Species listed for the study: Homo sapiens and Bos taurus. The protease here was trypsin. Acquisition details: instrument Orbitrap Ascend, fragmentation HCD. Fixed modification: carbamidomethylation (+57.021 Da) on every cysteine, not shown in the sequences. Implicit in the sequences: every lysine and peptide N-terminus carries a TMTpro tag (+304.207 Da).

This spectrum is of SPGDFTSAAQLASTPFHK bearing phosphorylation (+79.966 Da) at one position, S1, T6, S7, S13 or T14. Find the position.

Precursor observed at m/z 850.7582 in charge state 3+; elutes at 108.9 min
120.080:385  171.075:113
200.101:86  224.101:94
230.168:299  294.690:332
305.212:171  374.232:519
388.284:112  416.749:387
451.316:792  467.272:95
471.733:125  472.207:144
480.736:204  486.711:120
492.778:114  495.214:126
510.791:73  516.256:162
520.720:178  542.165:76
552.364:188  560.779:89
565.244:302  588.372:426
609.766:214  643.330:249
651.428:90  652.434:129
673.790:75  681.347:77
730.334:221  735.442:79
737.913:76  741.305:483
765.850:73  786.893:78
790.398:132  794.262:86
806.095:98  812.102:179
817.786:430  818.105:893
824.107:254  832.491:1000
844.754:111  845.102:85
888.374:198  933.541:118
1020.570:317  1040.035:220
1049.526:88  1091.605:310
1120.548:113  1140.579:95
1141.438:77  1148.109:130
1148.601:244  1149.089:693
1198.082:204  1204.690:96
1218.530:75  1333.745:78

Supporting ion data: b4 at 741.305, b5 at 888.374 and y17²⁺ at 1040.035. Fit: S1, not T6. When tested against b4 at 741.305, b5 at 888.374 and y17²⁺ at 1040.035, the placement at S1 holds and the placement at S7 does not. A fit to b4 at 741.305, y6 at 1020.570 and y7 at 1091.605 is obtained with S1 and not with S13. The site turns out to be S1: S(ph)PGDFTSAAQLASTPFHK.

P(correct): 0.99
Fragment ions: 120.08 imm(F) | 200.10 int(AQ) | 294.69 y2²⁺ | 305.21 whole tag | 416.75 y4²⁺ | 451.32 y1 | 467.27 y5²⁺ | 472.21 b1 | 510.79 y6²⁺ | 588.37 y2 | 643.33 b4-H3PO4 | 735.44 y3 | 737.91 y11²⁺ | 741.31 b4 | 790.40 b5-H3PO4 | 818.11 parent-H3PO4³⁺ | 832.49 y4 | 844.75 parent-H2O³⁺ | 888.37 b5 | 933.54 y5 | 1020.57 y6 | 1040.04 y17²⁺ | 1091.61 y7 | 1120.55 b9-H3PO4 | 1204.69 y8 | 1218.53 b9